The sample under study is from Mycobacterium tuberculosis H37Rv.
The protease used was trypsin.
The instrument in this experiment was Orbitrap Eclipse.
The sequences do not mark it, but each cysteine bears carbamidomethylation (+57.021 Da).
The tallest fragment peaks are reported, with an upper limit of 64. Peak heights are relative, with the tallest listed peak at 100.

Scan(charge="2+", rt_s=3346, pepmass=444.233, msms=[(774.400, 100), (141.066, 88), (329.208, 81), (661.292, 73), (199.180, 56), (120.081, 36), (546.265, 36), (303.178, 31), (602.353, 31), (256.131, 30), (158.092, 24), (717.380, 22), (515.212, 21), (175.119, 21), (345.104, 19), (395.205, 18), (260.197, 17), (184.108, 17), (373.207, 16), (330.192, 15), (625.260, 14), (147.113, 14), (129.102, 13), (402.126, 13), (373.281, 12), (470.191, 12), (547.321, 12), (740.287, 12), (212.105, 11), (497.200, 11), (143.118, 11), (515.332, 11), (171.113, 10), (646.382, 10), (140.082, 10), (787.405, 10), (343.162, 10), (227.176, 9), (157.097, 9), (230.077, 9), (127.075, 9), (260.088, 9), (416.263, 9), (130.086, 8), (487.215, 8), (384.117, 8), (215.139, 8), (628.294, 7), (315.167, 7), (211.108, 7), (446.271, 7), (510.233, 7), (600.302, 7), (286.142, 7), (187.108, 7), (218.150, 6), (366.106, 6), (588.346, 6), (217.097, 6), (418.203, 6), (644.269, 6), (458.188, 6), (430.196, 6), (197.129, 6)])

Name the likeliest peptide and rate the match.
1. LIDGADAGR, probability 99%

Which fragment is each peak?
661.292 -> y7 | 199.180 -> a2 | 546.265 -> y6 | 303.178 -> y3 | 158.092 -> y1-NH3 | 175.119 -> y1 | 227.176 -> b2 | 418.203 -> y4 | 644.269 -> y7-NH3
Probably mixed in: IGDGGDLLK [z=2] - 147.113 -> y1 | 171.113 -> b2 | 260.197 -> y2 | 286.142 -> b3 | 343.162 -> b4 | 373.281 -> y3 | 515.212 -> b6 | 602.353 -> y6 | 628.294 -> b7 | 717.380 -> y7 | 774.400 -> y8